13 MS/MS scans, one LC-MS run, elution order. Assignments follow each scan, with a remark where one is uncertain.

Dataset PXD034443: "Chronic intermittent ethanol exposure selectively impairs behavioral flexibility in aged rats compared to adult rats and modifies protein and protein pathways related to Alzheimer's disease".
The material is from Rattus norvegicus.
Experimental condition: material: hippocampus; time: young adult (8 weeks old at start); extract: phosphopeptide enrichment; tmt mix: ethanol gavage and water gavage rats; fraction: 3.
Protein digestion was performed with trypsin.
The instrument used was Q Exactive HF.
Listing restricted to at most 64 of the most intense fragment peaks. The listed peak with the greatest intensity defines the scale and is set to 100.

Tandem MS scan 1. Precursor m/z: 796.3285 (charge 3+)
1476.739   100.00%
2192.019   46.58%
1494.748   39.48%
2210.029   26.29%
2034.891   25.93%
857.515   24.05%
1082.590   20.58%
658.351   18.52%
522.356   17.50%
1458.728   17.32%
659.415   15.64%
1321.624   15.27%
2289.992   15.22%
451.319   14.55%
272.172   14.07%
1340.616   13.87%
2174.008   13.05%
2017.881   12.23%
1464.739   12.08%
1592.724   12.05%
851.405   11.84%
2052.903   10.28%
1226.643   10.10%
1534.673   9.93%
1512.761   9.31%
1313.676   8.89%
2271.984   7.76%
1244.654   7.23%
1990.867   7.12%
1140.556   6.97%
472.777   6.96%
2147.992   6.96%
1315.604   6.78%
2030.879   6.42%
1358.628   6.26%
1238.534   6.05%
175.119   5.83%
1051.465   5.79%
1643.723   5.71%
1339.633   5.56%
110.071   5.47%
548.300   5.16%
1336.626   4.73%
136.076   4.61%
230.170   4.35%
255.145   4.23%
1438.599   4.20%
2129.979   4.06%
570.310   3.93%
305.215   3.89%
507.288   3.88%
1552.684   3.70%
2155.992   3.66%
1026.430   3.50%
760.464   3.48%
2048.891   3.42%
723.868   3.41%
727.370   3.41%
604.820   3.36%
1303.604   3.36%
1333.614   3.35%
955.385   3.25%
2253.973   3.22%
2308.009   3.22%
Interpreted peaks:
175.12: y1
255.15: y2-NH3
272.17: y2
305.22: cleaved tag
548.30: b3
658.35: y6
727.37: y7-H3PO4
851.41: b6
1051.47: b8-H3PO4
1140.56: y10-H3PO4
1238.53: y10
1438.60: y12-H3PO4
Putative peptide: [+304.2071]-AGDSTDMS[+79.9663]PC[+57.0215]RS[+79.9663]PSTTPR 70%; or [+304.2071]-AGDS[+79.9663]TDMSPC[+57.0215]RS[+79.9663]PSTTPR 15%; or another sequence or form 15%
The fragments leave the site open.

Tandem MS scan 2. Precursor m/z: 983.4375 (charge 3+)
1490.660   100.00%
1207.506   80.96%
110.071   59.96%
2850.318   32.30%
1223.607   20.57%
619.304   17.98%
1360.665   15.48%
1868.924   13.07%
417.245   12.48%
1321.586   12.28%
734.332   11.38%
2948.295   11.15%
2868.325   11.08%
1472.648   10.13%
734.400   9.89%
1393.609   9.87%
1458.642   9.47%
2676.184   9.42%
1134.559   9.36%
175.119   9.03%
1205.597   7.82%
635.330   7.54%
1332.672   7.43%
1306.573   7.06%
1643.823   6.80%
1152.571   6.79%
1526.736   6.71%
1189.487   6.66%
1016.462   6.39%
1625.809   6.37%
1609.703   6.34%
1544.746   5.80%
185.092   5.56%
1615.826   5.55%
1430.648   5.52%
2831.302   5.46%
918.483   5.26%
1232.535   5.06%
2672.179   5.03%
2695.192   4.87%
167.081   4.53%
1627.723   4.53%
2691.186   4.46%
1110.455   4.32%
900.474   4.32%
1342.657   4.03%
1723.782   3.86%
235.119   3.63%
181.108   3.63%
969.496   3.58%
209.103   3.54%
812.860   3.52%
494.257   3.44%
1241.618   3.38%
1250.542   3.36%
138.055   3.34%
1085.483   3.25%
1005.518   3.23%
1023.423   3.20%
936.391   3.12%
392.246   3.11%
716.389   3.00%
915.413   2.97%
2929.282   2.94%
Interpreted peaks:
110.07: Imm-H
167.08: int(PS-H2O)
175.12: y1
181.11: int(AH-CO)
185.09: int(PS)
209.10: int(AH)
235.12: int(HP)
392.25: b1
417.25: y3
619.30: y5
635.33: b4-H3PO4
734.33: y6
734.40: b5-H3PO4
812.86: b13-H2O++
915.41: b6-H2O
936.39: y8
1016.46: b7-H2O
1023.42: y9
1110.46: y10
1152.57: b9-H3PO4
1189.49: y11-H2O
1207.51: y11
1223.61: b10-H3PO4
1232.54: b9-H2O
1250.54: b9
1306.57: y12
1321.59: b10
1360.67: b11-H3PO4
1393.61: y13
1430.65: a11
1458.64: b11
1472.65: y14-H2O
1490.66: y14
1544.75: b13-H3PO4
1609.70: y15-H2O
1627.72: y15
1643.82: b14-H3PO4
1723.78: b14-H2O
2676.18: b24-H3PO4
2948.30: p
Putative peptide: [+304.2071]-SSSS[+79.9663]VTTSEAHPSVPSSSDDSDLER 35%; or [+304.2071]-SSS[+79.9663]SVTTSEAHPSVPSSSDDSDLER 30%; or [+304.2071]-SS[+79.9663]SSVTTSEAHPSVPSSSDDSDLER 30%
The fragments leave the site open.

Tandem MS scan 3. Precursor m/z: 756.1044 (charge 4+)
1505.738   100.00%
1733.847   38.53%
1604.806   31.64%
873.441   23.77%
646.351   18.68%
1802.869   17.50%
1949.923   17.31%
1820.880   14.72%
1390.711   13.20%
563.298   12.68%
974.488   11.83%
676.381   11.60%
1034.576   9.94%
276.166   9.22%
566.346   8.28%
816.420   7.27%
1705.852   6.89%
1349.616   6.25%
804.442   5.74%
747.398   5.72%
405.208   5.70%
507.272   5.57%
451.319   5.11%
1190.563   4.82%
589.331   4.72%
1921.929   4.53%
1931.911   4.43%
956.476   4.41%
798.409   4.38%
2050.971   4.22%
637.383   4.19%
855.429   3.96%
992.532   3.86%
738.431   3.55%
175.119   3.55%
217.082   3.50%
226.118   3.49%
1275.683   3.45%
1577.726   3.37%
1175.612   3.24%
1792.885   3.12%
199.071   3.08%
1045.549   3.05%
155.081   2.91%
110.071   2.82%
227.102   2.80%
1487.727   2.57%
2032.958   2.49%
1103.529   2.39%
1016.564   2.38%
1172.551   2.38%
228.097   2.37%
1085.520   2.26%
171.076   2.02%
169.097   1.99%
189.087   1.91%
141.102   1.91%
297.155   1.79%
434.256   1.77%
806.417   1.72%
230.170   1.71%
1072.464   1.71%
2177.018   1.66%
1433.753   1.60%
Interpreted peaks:
175.12: y1
189.09: int(SE-CO)
199.07: int(SE-H2O)
217.08: int(SE)
276.17: y2
405.21: y3
507.27: b2
589.33: y5
646.35: y6
747.40: y7
816.42: y8-H3PO4
873.44: y9-H3PO4
974.49: y10-H3PO4
992.53: b6
1072.46: y10
1103.53: y11-H3PO4
1190.56: y12-H3PO4
1275.68: b9
1390.71: b10
1487.73: b11-H2O
1505.74: b11
1604.81: b12
1705.85: a13
1733.85: b13
1792.89: a14
1802.87: b14-H2O
1820.88: b14
1921.93: a15
1931.91: b15-H2O
1949.92: b15
2032.96: b16-H2O
2050.97: b16
2177.02: b18-H3PO4
Putative peptide: [+304.2071]-SDISERPSVDDVESETGS[+79.9663]TGALETR 98%
Organism: Rattus norvegicus; Residues the ladder does not order: S1-D2, I3-R6, P7-V9, G17-S18, A21-L22

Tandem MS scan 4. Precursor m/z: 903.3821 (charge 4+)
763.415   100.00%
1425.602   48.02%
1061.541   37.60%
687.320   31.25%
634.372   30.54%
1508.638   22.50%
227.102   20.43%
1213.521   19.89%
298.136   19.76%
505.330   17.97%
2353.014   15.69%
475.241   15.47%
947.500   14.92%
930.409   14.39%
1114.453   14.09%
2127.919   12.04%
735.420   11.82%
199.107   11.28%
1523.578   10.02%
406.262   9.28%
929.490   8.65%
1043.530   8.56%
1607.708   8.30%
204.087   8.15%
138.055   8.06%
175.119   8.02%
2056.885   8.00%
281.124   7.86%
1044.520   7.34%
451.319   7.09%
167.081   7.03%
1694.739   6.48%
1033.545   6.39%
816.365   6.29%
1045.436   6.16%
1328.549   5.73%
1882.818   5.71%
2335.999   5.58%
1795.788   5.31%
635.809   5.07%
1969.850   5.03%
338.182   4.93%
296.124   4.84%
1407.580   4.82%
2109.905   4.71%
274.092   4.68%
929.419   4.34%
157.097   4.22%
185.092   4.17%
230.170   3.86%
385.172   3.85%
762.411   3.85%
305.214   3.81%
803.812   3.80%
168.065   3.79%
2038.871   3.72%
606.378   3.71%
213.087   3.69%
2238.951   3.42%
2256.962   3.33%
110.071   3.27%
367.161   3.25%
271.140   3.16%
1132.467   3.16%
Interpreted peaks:
110.07: Imm-H
157.10: int(PS-CO)
167.08: int(PS-H2O)
175.12: y1
185.09: int(PS)
199.11: int(EP-CO)
213.09: int(PD)
227.10: int(EP)
305.21: cleaved tag
338.18: y2
385.17: int(PEAS)
406.26: b1
475.24: y3
505.33: b2
606.38: a3
634.37: b3
687.32: y5
735.42: a4
763.42: b4
803.81: y13-H3PO4++
816.37: y6
929.49: b6-H2O
930.41: y7
947.50: b6
1033.55: a7
1043.53: b7-H2O
1044.52: b7-NH3
1045.44: y8
1061.54: b7
1114.45: y9-H3PO4
1213.52: y10-H3PO4
1328.55: y11-H3PO4
1425.60: y12-H3PO4
1523.58: y12
Putative peptide: [+304.2071]-TVEEPSNPEASSSTSVT[+79.9663]PDVS[+79.9663]DNEPDHYR 85%; or another sequence or form 15%
Organism: Rattus norvegicus; Residues the ladder does not order: P5-S6, P8-T17, P18-S21, P25-D26

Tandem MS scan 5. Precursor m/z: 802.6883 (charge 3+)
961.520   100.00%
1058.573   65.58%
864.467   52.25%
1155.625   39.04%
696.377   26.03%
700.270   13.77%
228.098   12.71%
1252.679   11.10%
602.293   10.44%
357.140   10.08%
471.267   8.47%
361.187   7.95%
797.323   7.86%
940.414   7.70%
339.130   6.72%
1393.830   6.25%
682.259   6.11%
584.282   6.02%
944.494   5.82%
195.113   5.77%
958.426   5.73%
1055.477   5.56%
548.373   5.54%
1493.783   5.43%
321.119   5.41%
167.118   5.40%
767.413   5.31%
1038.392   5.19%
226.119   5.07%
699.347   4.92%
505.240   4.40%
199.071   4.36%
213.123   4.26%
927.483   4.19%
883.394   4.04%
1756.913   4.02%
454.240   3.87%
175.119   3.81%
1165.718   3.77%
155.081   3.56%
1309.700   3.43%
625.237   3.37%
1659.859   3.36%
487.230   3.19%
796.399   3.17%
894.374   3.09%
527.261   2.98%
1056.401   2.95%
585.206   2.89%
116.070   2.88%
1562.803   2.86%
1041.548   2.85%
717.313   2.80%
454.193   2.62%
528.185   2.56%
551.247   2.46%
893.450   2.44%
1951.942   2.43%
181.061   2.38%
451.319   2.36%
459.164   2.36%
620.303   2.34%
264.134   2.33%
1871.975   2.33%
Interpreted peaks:
155.08: int(GP)
167.12: int(PP-CO)
175.12: y1
195.11: int(PP)
199.07: b2-H2O
226.12: int(PQ)
357.14: b4-H3PO4
454.19: b5-H3PO4
454.24: y4-NH3
459.16: int(PPPS[+79.9663])
471.27: y4
551.25: b6-H3PO4
696.38: y6
767.41: y7
864.47: y8
927.48: y19-H3PO4++
944.49: y9-NH3
961.52: y9
1041.55: y10-NH3
1056.40: b11-H3PO4
1058.57: y10
1155.63: y11
1252.68: y12
1309.70: y13
1493.78: y15
1562.80: y16-H3PO4
1659.86: y17-H3PO4
1756.91: y18-H3PO4
1951.94: y19
Putative peptide: [+42.0106]-SSGT[+79.9663]PPPS[+79.9663]PSGPPPPPAPQPQAR 40%; or [+42.0106]-S[+79.9663]SGTPPPS[+79.9663]PSGPPPPPAPQPQAR 40%; or [+42.0106]-SS[+79.9663]GTPPPS[+79.9663]PSGPPPPPAPQPQAR 15%
The fragments leave the site open.
Organism: Rattus norvegicus

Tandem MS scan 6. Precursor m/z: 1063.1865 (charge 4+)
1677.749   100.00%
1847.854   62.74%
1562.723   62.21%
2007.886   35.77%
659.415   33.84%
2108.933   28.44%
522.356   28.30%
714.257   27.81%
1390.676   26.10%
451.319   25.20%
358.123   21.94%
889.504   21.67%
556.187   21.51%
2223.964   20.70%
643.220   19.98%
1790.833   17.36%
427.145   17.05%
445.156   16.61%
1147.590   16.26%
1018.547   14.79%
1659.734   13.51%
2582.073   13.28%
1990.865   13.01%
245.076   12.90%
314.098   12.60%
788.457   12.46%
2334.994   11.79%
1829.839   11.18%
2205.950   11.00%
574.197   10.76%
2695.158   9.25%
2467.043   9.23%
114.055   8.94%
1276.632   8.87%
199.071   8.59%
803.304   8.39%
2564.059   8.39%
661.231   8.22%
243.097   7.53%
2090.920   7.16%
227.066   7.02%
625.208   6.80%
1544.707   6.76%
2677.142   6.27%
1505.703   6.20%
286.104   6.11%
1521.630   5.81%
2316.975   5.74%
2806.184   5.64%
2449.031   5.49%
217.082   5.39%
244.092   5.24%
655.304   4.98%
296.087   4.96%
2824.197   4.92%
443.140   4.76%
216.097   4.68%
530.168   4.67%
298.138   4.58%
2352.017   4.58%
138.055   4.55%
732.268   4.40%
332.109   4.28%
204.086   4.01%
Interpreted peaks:
114.06: b1
199.07: int(SE-H2O)
216.10: int(SQ)
217.08: int(SE)
227.07: int(ED-H2O)
243.10: b2
244.09: int(DQ)
245.08: int(ED)
314.10: int(EDS-H2O)
332.11: int(EDS)
358.12: b3
427.15: b4-H2O
445.16: b4
451.32: y1
522.36: y2
556.19: b5-H2O
574.20: b5
643.22: b6-H2O
659.42: y3
661.23: b6
714.26: b7-H2O
732.27: b7
788.46: y4
803.30: b8
889.50: y5
1018.55: y6
1147.59: y7
1276.63: y8
1390.68: y9
1505.70: y10
1544.71: y11-H2O
1562.72: y11
1659.73: y12-H2O
1677.75: y12
1790.83: y13
1829.84: y14-H2O
1847.85: y14
1990.87: y15-NH3
2007.89: y15
2090.92: y16-H2O
2108.93: y16
2205.95: y17-H2O
2223.96: y17
2334.99: y18-NH3
2352.02: y18
2449.03: y19-H2O
2467.04: y19
2564.06: y20-H2O
2582.07: y20
2677.14: y21-H2O
2695.16: y21
2806.18: y22-H2O
2824.20: y22
Putative peptide: [+42.0106]-AEDSESAASQQS[+79.9663]LELDDQDTC[+57.0215]GIDGDNEEETEHAK[+304.2071] 35%; or [+42.0106]-AEDSESAAS[+79.9663]QQSLELDDQDTC[+57.0215]GIDGDNEEETEHAK[+304.2071] 35%; or [+42.0106]-AEDSESAASQQSLELDDQDT[+79.9663]C[+57.0215]GIDGDNEEETEHAK[+304.2071] 30%
The fragments leave the site open.
Organism: Rattus norvegicus

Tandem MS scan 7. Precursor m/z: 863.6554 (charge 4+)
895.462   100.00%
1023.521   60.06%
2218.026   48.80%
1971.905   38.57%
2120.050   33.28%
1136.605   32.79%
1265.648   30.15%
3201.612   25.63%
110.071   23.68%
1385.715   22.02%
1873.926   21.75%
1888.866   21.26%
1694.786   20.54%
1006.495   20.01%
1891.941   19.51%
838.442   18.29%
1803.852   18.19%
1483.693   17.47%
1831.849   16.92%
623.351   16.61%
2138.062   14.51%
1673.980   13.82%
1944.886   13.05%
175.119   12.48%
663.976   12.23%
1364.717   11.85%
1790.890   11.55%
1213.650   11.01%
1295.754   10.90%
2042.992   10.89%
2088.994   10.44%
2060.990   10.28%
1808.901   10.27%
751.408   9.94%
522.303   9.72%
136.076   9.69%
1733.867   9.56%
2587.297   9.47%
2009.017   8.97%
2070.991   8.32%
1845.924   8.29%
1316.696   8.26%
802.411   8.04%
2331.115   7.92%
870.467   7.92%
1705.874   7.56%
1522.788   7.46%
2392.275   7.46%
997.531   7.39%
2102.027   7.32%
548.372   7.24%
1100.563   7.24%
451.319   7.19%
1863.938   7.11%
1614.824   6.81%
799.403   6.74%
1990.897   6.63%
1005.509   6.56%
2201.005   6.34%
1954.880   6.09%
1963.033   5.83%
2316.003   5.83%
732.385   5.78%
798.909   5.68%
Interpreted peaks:
110.07: Imm-H
136.08: Imm-Y
175.12: y1
522.30: y4
623.35: y5
732.39: b3
751.41: y6
838.44: y7
895.46: y8
997.53: b6-H3PO4
1005.51: y9-H2O
1006.50: y9-NH3
1023.52: y9
1136.61: y10
1265.65: y11
1316.70: b8-H3PO4
1364.72: y12
1483.69: b9-H3PO4
1522.79: y14
1694.79: b11-H3PO4
1831.85: b12-H3PO4
1888.87: b13-H3PO4
2088.99: b15-H3PO4
2218.03: b16-H3PO4
2316.00: b16
2331.12: b17-H3PO4
Putative peptide: [+304.2071]-TYYS[+79.9663]PVYRS[+79.9663]PNHGTVELQGSQTALYR 98%
Organism: Rattus norvegicus; Residues the ladder does not order: T1-Y3, S4-H12, G13-T14, A23-Y25

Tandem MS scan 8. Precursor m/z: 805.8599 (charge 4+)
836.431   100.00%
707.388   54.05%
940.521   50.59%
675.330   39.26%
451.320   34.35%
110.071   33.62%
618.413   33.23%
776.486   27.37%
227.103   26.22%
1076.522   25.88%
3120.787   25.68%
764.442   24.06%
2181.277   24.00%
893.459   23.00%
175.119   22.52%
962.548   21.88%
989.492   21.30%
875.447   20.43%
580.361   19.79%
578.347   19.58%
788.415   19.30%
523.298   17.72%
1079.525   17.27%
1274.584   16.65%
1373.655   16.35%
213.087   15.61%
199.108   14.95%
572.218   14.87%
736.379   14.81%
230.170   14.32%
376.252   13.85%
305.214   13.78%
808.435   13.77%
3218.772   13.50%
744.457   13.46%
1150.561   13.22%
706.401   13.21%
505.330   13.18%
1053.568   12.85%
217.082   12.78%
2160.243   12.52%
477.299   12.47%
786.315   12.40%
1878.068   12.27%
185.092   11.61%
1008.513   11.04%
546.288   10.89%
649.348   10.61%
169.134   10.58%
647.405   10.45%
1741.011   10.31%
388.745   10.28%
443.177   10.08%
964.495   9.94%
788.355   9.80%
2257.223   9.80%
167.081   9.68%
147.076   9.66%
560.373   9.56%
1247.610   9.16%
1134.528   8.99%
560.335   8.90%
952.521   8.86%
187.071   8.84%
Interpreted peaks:
175.12: y1
305.21: cleaved tag
376.25: b1
443.18: int(PETD)
477.30: b2
546.29: y4
560.34: b3-H2O
572.22: int(PETDE)
578.35: b3
675.33: y5
707.39: b4
788.42: y6
808.44: a5
836.43: b5
875.45: y7
989.49: y8
1076.52: y9
1274.58: y11-H3PO4
1373.66: y12-H3PO4
Putative peptide: [+304.2071]-ATTEEPETDEVDQVS[+79.9663]ESNSIEELER 95%
Organism: Rattus norvegicus; Residues the ladder does not order: P6-E16, E22-E24

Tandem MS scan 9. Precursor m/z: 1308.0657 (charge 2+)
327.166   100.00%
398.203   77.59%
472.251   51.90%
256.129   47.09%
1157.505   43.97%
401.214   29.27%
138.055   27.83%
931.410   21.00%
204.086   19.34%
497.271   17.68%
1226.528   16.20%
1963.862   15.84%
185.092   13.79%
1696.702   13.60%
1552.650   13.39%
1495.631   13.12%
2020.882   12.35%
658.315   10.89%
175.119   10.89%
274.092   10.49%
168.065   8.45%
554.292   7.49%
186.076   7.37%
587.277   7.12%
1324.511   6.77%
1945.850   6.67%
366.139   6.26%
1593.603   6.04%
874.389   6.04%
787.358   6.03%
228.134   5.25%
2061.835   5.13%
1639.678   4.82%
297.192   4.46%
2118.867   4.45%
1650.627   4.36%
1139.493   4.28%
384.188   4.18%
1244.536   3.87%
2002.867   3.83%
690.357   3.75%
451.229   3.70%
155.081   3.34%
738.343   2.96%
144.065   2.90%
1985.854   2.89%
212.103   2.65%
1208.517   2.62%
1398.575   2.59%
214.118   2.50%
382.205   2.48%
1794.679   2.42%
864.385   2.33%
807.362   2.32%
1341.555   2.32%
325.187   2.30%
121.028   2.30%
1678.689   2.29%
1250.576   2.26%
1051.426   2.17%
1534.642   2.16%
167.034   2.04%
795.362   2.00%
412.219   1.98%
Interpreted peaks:
155.08: int(GP)
175.12: y1
185.09: b2
212.10: int(GPG)
214.12: int(AAA)
228.13: a3
256.13: b3
325.19: int(AVGP)
327.17: b4
384.19: y3-NH3
398.20: b5
401.21: y3
412.22: int(PGLGS)
472.25: y4
497.27: b6
554.29: b7
587.28: y5
658.32: y6
690.36: b9-H2O
787.36: y7
874.39: y8
931.41: y9
1051.43: y22-NH3++
1139.49: y11-H2O
1157.51: y11
1226.53: y12-H3PO4
1324.51: y12
1341.56: y13-H3PO4
1398.58: y14-H3PO4
1495.63: y15-H3PO4
1552.65: y16-H3PO4
1593.60: y15
1639.68: y17-H3PO4
1650.63: y16
1696.70: y18-H3PO4
1794.68: y18
1963.86: y21-H3PO4
2020.88: y22-H3PO4
2061.84: y21
2118.87: y22
Putative peptide: [+42.0106]-AAAAAVGPGLGSGPGDS[+79.9663]PEGSEADAPER 99%
Residues the ladder does not order: A1-A2, P8-L10, G11-S12, P14-D16, P18-E19, P26-E27

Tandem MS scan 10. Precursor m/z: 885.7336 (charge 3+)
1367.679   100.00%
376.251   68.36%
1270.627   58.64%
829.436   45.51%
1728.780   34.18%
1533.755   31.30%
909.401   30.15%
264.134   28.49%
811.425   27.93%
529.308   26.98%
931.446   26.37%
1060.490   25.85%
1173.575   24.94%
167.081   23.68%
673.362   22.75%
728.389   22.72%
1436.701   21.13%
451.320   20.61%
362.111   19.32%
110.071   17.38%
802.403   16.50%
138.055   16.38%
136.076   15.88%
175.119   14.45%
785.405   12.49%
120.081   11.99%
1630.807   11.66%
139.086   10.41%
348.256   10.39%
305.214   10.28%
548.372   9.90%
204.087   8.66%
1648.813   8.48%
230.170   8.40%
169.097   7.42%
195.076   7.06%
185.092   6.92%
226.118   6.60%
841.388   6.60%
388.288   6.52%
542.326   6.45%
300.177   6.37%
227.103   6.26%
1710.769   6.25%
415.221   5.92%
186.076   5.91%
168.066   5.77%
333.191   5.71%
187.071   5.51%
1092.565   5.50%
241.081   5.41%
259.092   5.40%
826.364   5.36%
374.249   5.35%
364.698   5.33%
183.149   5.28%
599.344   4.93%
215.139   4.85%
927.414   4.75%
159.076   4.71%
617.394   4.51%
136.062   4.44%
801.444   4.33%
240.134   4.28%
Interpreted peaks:
159.08: int(GE-CO)
167.08: int(SP-H2O)
175.12: y1
185.09: int(SP)
187.07: int(GE)
241.08: int(EE-H2O)
259.09: int(EE)
305.21: cleaved tag
348.26: a1
362.11: int(PPS[+79.9663])
376.25: b1
529.31: y5
542.33: b3-H3PO4
599.34: b4-H3PO4
673.36: y7
728.39: b5-H3PO4
802.40: y8
826.36: b5
829.44: b6-H3PO4
909.40: b6-H2O
927.41: b6
931.45: y9
1060.49: y10
1173.58: y11
1270.63: y12
1367.68: y13
1436.70: y14-H3PO4
1533.76: y15-H3PO4
1630.81: y16-H3PO4
1710.77: y16-H2O
1728.78: y16
Putative peptide: [+304.2071]-APS[+79.9663]GETPPS[+79.9663]PPLEEEGSPGLSR 99%
Organism: Rattus norvegicus; Residues the ladder does not order: P2-E5, P7-S9, G16-S17, P18-S21

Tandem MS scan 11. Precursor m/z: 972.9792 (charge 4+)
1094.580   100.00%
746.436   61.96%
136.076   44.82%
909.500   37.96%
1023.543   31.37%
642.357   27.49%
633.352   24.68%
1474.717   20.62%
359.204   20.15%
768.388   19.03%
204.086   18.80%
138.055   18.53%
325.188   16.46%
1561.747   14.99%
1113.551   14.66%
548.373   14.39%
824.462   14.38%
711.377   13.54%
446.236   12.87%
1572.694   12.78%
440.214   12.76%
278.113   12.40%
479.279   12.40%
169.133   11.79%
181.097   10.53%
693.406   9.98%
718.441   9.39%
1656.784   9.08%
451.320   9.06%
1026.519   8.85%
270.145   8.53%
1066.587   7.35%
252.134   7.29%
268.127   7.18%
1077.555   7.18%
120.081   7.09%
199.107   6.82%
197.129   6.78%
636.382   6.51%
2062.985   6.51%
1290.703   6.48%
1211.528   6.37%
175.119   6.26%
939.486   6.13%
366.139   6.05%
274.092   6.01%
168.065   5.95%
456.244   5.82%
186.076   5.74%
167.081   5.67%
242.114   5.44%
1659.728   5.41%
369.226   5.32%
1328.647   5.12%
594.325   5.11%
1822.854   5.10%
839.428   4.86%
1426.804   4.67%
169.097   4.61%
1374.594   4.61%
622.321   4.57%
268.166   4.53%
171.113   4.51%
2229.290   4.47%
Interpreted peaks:
136.08: Imm-Y
169.10: int(AP)
169.13: int(PV-CO)
171.11: int(GL)
175.12: y1
181.10: int(PT-H2O)
197.13: int(PV)
199.11: int(PT)
242.11: int(SPG)
252.13: int(PTA-H2O)
268.17: int(PGL)
270.15: int(PTA)
278.11: int(YN)
325.19: int(PVQ)
359.20: y3
440.21: int(PVQD)
446.24: y4
456.24: int(PTAVS)
479.28: b2
633.35: b4
642.36: y6
711.38: y7-H3PO4
718.44: a5
746.44: b5
824.46: y8-H3PO4
909.50: b6
939.49: y9-H3PO4
1023.54: b7
1026.52: y10-H3PO4
1066.59: a8
1077.56: b8-NH3
1094.58: b8
1113.55: y11-H3PO4
1211.53: y11
1290.70: b10
1374.59: y12
1474.72: y14-H3PO4
1561.75: y15-H3PO4
1572.69: y14
1659.73: y15
Putative peptide: [+304.2071]-SSPGLYNAPVQDSLQPTAVSPTYSSDIS[+79.9663]PVSPSR 99%
Organism: Rattus norvegicus; Residues the ladder does not order: S1-S2, P3-G4, P9-V10, Q11-V19, P21-T22, S24-S28, P29-V30, P32-S33

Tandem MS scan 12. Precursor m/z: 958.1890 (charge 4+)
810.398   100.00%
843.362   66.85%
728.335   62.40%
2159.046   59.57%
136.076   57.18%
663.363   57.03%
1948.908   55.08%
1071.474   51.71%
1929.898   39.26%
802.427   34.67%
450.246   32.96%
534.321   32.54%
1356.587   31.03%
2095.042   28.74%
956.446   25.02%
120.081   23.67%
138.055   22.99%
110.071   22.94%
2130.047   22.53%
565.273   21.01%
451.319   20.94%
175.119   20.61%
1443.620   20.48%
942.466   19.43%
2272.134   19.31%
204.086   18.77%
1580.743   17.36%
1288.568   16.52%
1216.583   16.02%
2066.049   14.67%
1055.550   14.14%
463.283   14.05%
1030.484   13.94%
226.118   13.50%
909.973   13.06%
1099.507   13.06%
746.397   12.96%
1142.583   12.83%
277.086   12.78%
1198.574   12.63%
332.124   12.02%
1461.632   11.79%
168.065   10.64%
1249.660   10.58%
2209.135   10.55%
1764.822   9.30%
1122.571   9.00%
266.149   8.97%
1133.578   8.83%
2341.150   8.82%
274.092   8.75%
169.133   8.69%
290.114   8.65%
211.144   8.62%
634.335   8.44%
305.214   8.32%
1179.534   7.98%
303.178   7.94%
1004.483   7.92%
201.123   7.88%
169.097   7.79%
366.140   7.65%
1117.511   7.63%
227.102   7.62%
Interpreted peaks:
110.07: Imm-H
120.08: Imm-F
136.08: Imm-Y
175.12: y1
201.12: int(LS)
211.14: int(PL)
227.10: int(PE)
277.09: int(EM[+15.9949])
303.18: y2
305.21: cleaved tag
450.25: y3
463.28: b2
534.32: b3
565.27: y4
663.36: b4
728.34: y5
746.40: b5-CH4SO
810.40: b5
843.36: y6
956.45: y7
1030.48: b7
1071.47: y8
1099.51: b8-H2O
1117.51: b8
1198.57: b9-H2O
1216.58: b9
1461.63: y12-H2O
1929.90: b16-H3PO4
Putative peptide: [+304.2071]-SAAEM[+15.9949]YGSVPEHPS[+79.9663]PSPLLSSSFDLDYDFQR 30%; or [+304.2071]-SAAEM[+15.9949]YGSVPEHPSPS[+79.9663]PLLSSSFDLDYDFQR 20%; or [+304.2071]-SAAEM[+15.9949]YGSVPEHPSPSPLLS[+79.9663]SSFDLDYDFQR 15%; or [+304.2071]-SAAEM[+15.9949]YGSVPEHPSPSPLLSSS[+79.9663]FDLDYDFQR 15%; or another sequence or form 20%
The fragments leave the site open.
Organism: Rattus norvegicus

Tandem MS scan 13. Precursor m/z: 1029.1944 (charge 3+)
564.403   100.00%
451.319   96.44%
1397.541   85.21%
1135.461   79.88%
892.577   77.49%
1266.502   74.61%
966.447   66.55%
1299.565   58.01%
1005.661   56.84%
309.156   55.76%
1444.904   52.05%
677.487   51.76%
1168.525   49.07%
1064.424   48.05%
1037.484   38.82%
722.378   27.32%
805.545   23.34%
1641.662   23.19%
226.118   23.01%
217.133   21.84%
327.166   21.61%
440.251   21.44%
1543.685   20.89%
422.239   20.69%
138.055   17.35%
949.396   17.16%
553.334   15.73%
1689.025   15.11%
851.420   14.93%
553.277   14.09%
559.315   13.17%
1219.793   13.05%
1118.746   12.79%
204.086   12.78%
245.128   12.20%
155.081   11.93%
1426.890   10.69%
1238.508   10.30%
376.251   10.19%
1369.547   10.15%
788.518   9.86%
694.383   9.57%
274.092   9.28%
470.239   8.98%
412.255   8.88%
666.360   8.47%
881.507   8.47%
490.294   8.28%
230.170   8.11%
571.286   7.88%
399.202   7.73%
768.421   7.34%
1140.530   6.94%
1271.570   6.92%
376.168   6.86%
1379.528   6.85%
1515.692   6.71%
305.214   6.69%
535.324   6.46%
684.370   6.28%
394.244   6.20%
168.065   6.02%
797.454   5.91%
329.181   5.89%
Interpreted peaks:
155.08: int(PG)
217.13: int(PF-CO)
226.12: int(PGA)
245.13: int(PF)
305.21: cleaved tag
327.17: int(PGAT)
329.18: int(ISQ)
376.17: int(MPF)
376.25: b1
399.20: int(PFPG)
440.25: int(PGATI)
451.32: y1
470.24: int(PFPGA)
490.29: b2
553.33: int(PGATII)
559.32: b3-H3PO4
564.40: y2
571.29: int(PFPGAT)
677.49: y3
722.38: b4-H3PO4
788.52: y4-NH3
805.55: y4
851.42: b5-H3PO4
892.58: y5
949.40: b5
966.45: b6-H3PO4
1005.66: y6
1037.48: b7-H3PO4
1064.42: b6
1118.75: y7
1135.46: b7
1168.53: b8-H3PO4
1219.79: y8
1238.51: a8
1266.50: b8
1299.57: b9-H3PO4
1369.55: a9
1379.53: b9-H2O
1397.54: b9
1426.89: y11-H2O
1444.90: y11
1543.69: b11-H3PO4
1641.66: b11
1689.03: y13
Putative peptide: [+304.2071]-ANS[+79.9663]YEDAMMPFPGATIISQLLK[+304.2071] 99%
Organism: Rattus norvegicus; Residues the ladder does not order: S3-E5, P10-F11, P12-A14